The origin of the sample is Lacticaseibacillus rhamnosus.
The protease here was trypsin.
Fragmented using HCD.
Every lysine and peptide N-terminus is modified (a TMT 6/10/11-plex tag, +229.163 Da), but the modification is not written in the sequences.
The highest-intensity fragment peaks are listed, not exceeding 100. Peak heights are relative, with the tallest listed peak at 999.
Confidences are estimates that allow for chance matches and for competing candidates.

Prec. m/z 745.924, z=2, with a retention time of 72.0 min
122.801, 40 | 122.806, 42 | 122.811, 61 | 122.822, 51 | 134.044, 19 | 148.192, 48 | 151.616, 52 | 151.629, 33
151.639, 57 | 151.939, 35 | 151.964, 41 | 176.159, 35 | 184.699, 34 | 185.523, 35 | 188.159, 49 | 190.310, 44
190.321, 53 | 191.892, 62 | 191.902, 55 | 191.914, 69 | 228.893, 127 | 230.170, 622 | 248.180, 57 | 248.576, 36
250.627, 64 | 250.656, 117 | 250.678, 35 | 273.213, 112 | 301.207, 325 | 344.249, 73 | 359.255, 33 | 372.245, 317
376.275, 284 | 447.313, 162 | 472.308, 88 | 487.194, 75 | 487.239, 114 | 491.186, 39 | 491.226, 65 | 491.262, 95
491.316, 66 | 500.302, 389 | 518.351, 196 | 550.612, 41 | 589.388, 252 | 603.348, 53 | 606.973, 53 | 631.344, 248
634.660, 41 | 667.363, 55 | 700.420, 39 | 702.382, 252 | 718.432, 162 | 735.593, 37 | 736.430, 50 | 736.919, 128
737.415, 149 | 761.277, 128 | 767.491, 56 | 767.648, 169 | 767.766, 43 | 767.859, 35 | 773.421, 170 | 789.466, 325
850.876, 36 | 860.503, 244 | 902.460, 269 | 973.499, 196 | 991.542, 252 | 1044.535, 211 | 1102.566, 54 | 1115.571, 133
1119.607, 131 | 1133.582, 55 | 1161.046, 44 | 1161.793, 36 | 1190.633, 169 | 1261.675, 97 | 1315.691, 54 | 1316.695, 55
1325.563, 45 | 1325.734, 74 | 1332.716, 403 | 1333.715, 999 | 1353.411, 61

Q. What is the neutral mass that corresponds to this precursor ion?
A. Mass (neutral) 1489.833 Da, computed as (m/z − 1.00728) × 2.

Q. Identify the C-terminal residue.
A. Lysine, written K.

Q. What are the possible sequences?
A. AAQMAAEAAAK
Assignment confidence: 99%

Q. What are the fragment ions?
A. 376.275 (y1 +K), 447.313 (y2 +A), 518.351 (y3 +A), 589.388 (y4 +A), 718.432 (y5 +E), 789.466 (y6 +A), 860.503 (y7 +A), 991.542 (y8 +M), 1119.607 (y9 +Q), 1190.633 (y10 +A), 301.207 (b1 +A), 372.245 (b2 +A), 500.302 (b3 +Q), 631.344 (b4 +M), 702.382 (b5 +A), 773.421 (b6 +A), 902.460 (b7 +E), 973.499 (b8 +A), 1044.535 (b9 +A), 1115.571 (b10 +A), 700.420 (y5-H2O), 1102.566 (y9-NH3), 273.213 (a1), 344.249 (a2), 472.308 (a3), 603.348 (a4), 736.919 (prec-H2O^2), 737.415 (prec-NH3^2), 230.170 (tag ion)